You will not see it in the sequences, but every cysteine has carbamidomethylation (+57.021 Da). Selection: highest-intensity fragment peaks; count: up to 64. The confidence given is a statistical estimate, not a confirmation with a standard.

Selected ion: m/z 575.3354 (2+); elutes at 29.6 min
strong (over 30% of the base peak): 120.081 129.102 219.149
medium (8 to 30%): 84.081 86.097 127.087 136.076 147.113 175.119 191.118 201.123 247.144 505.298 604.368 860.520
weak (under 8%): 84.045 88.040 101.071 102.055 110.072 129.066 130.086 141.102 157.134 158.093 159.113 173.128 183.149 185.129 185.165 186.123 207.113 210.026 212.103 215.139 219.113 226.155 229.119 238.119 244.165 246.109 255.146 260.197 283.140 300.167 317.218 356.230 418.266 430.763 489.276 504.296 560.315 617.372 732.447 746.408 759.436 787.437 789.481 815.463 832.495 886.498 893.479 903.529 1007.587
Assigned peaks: -
Putative peptide: no peptide assigned
Precursor neutral mass: 1148.656 Da

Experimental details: Digestion enzyme: trypsin. MS2 fragmentation method: HCD.